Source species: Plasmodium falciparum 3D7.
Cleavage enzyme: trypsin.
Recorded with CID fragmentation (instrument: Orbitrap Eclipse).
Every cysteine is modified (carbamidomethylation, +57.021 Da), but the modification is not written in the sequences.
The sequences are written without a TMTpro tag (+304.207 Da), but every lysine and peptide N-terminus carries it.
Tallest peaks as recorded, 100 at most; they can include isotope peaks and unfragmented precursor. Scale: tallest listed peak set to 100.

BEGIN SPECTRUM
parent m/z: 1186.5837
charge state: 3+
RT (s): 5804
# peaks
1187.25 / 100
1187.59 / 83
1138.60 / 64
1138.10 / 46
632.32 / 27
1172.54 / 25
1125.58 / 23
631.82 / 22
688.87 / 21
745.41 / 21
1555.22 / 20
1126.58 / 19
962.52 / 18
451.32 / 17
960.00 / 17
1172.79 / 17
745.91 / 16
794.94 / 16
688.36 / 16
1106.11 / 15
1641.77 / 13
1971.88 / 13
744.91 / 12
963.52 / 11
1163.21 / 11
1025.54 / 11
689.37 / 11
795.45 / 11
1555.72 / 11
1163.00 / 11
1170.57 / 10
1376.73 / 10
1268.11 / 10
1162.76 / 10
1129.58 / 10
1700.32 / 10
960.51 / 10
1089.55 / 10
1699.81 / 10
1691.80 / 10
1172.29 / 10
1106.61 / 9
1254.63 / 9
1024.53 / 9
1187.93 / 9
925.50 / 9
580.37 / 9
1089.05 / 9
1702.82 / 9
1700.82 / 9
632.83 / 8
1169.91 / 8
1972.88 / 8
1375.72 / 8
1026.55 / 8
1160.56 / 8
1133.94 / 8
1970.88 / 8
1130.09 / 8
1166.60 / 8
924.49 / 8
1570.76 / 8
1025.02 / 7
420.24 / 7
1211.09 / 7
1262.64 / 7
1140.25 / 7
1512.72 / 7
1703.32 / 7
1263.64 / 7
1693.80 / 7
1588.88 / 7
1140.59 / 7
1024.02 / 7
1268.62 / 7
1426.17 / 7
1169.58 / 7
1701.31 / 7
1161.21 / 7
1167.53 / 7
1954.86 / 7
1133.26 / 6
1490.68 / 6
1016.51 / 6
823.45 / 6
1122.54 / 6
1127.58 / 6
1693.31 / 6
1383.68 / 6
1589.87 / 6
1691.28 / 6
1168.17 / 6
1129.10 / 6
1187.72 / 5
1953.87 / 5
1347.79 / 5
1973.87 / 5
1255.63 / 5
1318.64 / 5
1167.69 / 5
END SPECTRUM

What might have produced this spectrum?
DIVSNEYHILVNTDEEENNTTNEEK
Match confidence: secure

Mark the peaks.
b(1) at 420.24; y(1) at 451.32; y(2) at 580.37; b(8)++ at 631.82; b(8)++ M+1 at 632.32; b(8)++ M+2 at 632.83; b(9)++ at 688.36; b(9)++ M+1 at 688.87; b(9)++ M+2 at 689.37; b(10)++ at 744.91; b(10)++ M+1 at 745.41; b(10)++ M+2 at 745.91; y(4) at 823.45; y(5) at 924.49; y(5) M+1 at 925.50; b(6) at 962.52; b(6) M+1 at 963.52; b(15)++ at 1024.02; b(15)++ M+1 at 1024.53; y(6) at 1025.54; y(6) M+1 at 1026.55; b(7) at 1125.58; b(7) M+1 at 1126.58; b(7) M+2 at 1127.58; b(8) at 1262.64; b(8) M+1 at 1263.64; b(9) at 1375.72; b(9) M+1 at 1376.73; y(14)-NH3 at 1953.87; y(14)-NH3 M+1 at 1954.86; y(14) at 1970.88; y(14) M+1 at 1971.88; y(14) M+2 at 1972.88; y(14) M+3 at 1973.87

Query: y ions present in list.
y1, y2, y4, y5, y6 and y14.

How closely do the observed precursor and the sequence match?
A theoretical m/z of 1186.5840 puts the error at -0.3 ppm.